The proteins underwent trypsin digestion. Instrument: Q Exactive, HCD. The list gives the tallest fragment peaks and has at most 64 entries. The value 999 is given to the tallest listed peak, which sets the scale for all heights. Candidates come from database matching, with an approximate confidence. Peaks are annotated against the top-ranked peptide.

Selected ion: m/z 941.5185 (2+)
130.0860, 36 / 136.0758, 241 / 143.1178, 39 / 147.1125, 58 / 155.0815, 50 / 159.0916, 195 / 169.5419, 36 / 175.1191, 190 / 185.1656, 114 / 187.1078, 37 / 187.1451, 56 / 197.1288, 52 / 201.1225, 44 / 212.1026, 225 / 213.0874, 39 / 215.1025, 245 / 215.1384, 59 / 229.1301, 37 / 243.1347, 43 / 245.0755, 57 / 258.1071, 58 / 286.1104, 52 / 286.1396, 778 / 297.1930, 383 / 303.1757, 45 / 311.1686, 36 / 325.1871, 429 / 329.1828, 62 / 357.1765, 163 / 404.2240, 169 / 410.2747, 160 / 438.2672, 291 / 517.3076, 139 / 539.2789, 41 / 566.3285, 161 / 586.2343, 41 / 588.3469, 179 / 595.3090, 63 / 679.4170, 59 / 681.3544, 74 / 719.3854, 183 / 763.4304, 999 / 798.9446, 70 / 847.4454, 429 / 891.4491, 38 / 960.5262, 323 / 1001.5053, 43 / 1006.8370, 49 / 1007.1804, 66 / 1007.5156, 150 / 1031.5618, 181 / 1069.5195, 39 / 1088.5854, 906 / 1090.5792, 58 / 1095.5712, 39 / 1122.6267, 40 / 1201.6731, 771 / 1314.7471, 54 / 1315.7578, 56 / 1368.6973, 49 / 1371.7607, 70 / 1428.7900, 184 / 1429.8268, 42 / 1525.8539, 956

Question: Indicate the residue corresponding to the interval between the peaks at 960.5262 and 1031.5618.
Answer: With a residue mass of 71.0371, alanine (A) matches the gap of 71.0356.

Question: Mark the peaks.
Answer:
175.1191 y1 +R
303.1757 y2 +Q
404.2240 y3 +T
517.3076 y4 +L
588.3469 y5 +A
719.3854 y6 +M
847.4454 y7 +Q
960.5262 y8 +L
1031.5618 y9 +A
1088.5854 y10 +G
1201.6731 y11 +L
1314.7471 y12 +I
1371.7607 y13 +G
1428.7900 y14 +G
1525.8539 y15 +P
763.4304 y15 2+
798.9446 y16 2+ +A
215.1025 b2 +VD
286.1396 b3 +A
357.1765 b4 +A
681.3544 b8
187.1078 a2
329.1828 a4
155.0815 int(PG)
187.1451 int(LT-CO)
197.1288 int(LT-H2O)
212.1026 int(PGG)
215.1384 int(LT)
258.1071 int(DAA)
325.1871 int(PGGI)
438.2672 int(PGGIL)
1315.7578 y12 13C

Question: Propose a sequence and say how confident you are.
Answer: VDAAPGGILGALQMALTQR (0.99)

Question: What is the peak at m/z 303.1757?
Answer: The m/z 303.1757 peak is y2, meaning the last 2 residues (QR), charge 1+.

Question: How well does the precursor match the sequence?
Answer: We calculate m/z 941.5144, so the error is +4.4 ppm.